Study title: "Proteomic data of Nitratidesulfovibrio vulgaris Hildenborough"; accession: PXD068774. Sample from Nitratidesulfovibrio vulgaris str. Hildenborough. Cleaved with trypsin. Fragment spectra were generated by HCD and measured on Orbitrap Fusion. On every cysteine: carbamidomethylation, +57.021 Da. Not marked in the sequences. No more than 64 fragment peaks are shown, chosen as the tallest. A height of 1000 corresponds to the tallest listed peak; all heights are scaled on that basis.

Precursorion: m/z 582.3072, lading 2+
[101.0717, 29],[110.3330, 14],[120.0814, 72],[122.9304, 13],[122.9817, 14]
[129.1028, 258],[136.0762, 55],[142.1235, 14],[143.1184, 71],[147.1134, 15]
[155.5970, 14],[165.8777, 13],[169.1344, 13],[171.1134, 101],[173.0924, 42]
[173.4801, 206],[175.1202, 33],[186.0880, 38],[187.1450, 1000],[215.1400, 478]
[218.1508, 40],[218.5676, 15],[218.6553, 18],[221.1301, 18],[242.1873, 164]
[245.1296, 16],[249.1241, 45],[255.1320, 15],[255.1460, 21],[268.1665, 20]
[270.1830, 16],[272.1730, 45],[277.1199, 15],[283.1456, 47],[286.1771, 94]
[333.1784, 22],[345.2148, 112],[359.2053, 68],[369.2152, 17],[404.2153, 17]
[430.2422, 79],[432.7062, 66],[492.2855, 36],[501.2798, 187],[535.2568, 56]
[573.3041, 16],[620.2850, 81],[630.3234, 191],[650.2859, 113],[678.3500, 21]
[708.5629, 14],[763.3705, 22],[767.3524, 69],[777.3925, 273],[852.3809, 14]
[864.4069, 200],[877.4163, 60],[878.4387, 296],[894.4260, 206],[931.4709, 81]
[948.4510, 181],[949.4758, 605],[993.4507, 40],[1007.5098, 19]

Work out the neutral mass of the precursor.
Taking the proton mass 1.00728 off the m/z and then multiplying by 2 gives 1162.600 Da.

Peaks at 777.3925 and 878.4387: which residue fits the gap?
The two peaks differ by 101.0462; this matches threonine (T), residue mass 101.0477.

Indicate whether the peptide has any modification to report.
No modification to report.

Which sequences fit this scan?
1. TLATFEAASPR, 0.99

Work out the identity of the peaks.
120.0814 immonium F, 173.0924 int(AT), 175.1202 y1+, 187.1450 a2+, 215.1400 b2+, 221.1301 int(TF-CO), 249.1241 int(TF), 255.1460 y2-NH3+, 268.1665 b3-H2O+, 272.1730 y2+, 277.1199 int(FE), 286.1771 b3+, 359.2053 y3+, 369.2152 b4-H2O+, 430.2422 y4+, 501.2798 y5+, 573.3041 precursor-H2O++, 630.3234 y6+, 777.3925 y7+, 878.4387 y8+, 931.4709 y9-H2O+, 949.4758 y9+
Probable second peptide in the scan: TLANIDMADAK/2 at m/z 581.79, with 147.1134 y1+, 218.1508 y2+, 333.1784 y3+, 404.2153 y4+, 535.2568 y5+, 650.2859 y6+, 763.3705 y7+, 877.4163 y8+, 948.4510 y9+